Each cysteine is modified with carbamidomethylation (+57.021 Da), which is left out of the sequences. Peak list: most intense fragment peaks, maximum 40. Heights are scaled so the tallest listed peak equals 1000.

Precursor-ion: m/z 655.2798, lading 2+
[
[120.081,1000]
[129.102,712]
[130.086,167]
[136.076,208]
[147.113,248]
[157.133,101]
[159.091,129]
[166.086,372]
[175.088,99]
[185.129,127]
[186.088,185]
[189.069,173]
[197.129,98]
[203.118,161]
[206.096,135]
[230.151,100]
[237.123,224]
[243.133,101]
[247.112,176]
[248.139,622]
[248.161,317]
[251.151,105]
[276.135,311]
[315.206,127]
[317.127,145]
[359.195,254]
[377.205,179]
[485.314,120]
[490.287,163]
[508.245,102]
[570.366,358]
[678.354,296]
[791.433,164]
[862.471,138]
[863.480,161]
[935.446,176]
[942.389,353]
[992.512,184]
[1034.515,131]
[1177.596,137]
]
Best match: LHNASCMAGMAF (likely)
Neutral mass: 1308.545 Da
Fragment assignments: 120.081 F immonium | 166.086 y1 | 237.123 y2 | 251.151 b2 | 942.389 b9

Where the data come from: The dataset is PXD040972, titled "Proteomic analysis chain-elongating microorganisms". Experimental condition: organism: Clostridium kluyveri-dominated enrichment culture; material: cell pellet; medium: mineral medium. Proteins were digested with trypsin. Acquired on Q Exactive with HCD.